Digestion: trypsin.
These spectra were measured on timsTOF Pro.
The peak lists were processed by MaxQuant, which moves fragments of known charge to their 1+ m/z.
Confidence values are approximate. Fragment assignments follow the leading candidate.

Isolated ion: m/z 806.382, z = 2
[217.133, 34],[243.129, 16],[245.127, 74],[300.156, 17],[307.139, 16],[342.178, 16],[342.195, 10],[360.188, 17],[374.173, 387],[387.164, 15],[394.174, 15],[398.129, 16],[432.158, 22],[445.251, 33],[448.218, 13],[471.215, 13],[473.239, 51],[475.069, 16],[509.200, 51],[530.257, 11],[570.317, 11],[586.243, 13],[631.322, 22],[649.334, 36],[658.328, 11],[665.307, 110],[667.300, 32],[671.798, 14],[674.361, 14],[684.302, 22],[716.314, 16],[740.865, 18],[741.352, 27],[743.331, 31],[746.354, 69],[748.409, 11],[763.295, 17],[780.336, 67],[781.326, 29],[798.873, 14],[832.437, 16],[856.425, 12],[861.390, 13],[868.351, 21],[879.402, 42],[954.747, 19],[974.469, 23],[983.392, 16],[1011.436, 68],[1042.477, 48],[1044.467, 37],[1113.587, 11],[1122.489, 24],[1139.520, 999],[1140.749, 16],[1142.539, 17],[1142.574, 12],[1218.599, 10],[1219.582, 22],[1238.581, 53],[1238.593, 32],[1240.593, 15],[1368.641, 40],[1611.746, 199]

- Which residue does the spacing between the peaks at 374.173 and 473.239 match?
  The gap amounts to 99.066; the matching residue is valine (V) at residue mass 99.068.

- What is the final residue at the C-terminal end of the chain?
  K, that is, lysine.

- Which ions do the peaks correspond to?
  307.139: y2 +C[Carbamidomethyl]K
394.174: y3 +S
509.200: y4 +N[Deamidated]
665.307: y5 +R
780.336: y6 +D
879.402: y7 +V
1042.477: y8 +Y
1139.520: y9 +P
1238.581: y10 +V
740.865: y12++ +LE
374.173: b3 +MLE
473.239: b4 +V
832.437: b7 +PYV
1218.599: b10 +DRN[Deamidated]
763.295: y6-NH3
861.390: y7-H2O
1122.489: y9-NH3
217.133: a2
445.251: a4
1611.746: precursor
387.164: internal DRN[Deamidated]
631.322: internal PYVDR
746.354: internal PYVDRN[Deamidated]

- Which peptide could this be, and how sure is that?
  MLEVPYVDRN[Deamidated]SC[Carbamidomethyl]K
Posterior probability: 0.95
Alternative assignments: none close